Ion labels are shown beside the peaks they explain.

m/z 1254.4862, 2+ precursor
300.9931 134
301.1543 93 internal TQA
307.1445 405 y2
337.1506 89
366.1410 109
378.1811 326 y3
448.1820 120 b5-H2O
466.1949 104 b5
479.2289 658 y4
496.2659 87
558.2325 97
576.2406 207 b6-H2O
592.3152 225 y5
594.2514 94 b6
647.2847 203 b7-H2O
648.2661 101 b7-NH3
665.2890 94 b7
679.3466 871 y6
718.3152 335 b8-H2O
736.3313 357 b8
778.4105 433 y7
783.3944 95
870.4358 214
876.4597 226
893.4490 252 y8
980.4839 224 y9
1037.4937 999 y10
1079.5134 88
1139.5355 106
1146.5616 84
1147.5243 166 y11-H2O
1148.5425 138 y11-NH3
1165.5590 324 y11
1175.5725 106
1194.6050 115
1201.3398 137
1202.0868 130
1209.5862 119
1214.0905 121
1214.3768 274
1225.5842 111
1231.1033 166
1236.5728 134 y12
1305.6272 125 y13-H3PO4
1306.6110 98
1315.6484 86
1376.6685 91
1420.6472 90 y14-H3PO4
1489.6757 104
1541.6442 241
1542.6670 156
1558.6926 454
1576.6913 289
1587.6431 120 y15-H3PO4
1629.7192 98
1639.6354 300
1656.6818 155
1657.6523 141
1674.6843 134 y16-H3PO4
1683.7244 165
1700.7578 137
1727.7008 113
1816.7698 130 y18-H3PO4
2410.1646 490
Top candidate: GGSYTQAASS[+79.9663]DS[+79.9663]AQGSDVSLTAC[+57.0215]K
Chance of being right: 0.85
Alternative assignments: GGSYTQAAS[+79.9663]SDS[+79.9663]AQGSDVSLTAC[+57.0215]K (0.10)
The peaks do not settle the modification site.
Mods: phosphorylation on S10, phosphorylation on S12 and carbamidomethylation on C23 | Chemical formula: C93H152N28O47P2S | Monoisotopic mass: 2506.9561 Da | Precursor mass error: +0.7 ppm | Matched intensity: 57% | Organism: Homo sapiens | Residues whose order the peaks leave open: G1-T5, S9-S12, C23-K24

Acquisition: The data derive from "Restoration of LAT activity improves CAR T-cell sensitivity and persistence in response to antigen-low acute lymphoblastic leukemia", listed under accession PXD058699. Sample organism: Homo sapiens. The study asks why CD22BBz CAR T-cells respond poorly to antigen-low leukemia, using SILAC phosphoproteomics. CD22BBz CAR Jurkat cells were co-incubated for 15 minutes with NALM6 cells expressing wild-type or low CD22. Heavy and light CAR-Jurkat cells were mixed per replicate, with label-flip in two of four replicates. The protease used was trypsin. The mass spectrometer used for acquisition was Q Exactive HF-X. Multiply charged fragments may be listed at their singly charged m/z, since the data were charge-deconvoluted.